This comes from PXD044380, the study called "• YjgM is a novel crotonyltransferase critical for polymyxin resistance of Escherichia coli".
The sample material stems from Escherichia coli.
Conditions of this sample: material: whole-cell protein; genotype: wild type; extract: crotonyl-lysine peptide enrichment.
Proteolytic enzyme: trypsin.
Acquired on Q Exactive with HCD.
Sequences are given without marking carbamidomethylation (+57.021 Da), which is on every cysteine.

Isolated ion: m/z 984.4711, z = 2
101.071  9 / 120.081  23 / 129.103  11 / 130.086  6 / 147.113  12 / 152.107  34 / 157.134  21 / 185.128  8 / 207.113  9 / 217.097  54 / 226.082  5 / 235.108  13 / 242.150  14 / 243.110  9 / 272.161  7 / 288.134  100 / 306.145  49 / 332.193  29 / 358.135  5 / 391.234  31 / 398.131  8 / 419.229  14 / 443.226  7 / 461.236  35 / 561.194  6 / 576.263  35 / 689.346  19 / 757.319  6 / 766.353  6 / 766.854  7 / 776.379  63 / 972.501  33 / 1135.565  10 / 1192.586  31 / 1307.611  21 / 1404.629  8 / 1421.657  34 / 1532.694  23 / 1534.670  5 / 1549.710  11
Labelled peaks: 101.07 [imm(Q)], 120.08 [imm(F)], 129.10 [y1-H2O], 130.09 [y1-NH3], 147.11 [y1], 157.13 [internal AI-CO], 185.13 [internal AI], 207.11 [a2], 217.10 [b2-H2O], 235.11 [b2], 242.15 [internal IQ], 243.11 [internal QN], 272.16 [internal SAI], 288.13 [b3-H2O], 306.15 [b3], 332.19 [y3], 358.14 [internal QND], 391.23 [a4], 419.23 [b4], 443.23 [y4-H2O], 461.24 [y4], 576.26 [y5], 689.35 [y6], 766.35 [y13-H2O 2+], 766.85 [y13-NH3 2+], 776.38 [y7], 972.50 [y8], 1135.57 [y9], 1307.61 [y11], 1404.63 [y12-NH3], 1421.66 [y12], 1532.69 [y13-NH3], 1549.71 [y13]
Suggested sequence: FSAIQNDGYK[Crotonyl]SLDEGQK - 90%
Mods: crotonylation on K10 | Molecular formula: C86H130N22O31 | Calculated monoisotopic mass: 1966.9272 Da | Error: +0.2 ppm | Protein's organism: Escherichia coli | Measured neutral mass: 1966.928 Da